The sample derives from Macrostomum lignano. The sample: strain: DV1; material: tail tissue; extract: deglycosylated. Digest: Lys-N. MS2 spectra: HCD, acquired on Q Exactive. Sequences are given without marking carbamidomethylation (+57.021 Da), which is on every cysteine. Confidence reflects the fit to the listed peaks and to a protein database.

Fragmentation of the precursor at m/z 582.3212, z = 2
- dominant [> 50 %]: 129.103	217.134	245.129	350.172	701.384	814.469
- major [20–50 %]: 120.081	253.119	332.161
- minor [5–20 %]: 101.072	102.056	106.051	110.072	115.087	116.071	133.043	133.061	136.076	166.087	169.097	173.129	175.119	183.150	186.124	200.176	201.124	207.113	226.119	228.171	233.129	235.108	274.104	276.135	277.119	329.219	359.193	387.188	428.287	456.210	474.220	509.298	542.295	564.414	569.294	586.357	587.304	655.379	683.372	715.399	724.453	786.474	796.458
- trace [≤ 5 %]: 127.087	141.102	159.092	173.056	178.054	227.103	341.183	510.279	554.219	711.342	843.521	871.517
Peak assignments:
* 106.051 = y1
* 120.081 = F immonium
* 173.129 = internal VT-28
* 200.176 = a2
* 201.124 = internal VT
* 217.134 = internal PF-28
* 228.171 = b2
* 235.108 = y2-18
* 245.129 = internal PF
* 253.119 = y2
* 274.104 = internal SAD
* 329.219 = b3
* 332.161 = y3-18
* 350.172 = y3
* 359.193 = internal TVSA
* 387.188 = internal SADI
* 428.287 = b4
* 586.357 = b6
* 683.372 = b7-18
* 701.384 = b7
* 786.474 = a8
* 796.458 = b8-18
* 814.469 = b8
Proposed peptides:
- KVTVSADIPFS	confident
Modifications: none | Precursor error: +3.8 ppm | Share of listed intensity explained: 66% | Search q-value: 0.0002 | Protein: Large ribosomal subunit protein eL22 (BOX15_Mlig002252g2, A0A267DFX9) | Taxon: Macrostomum lignano | Order not fixed by the main ion series: K1-V2, S5-A6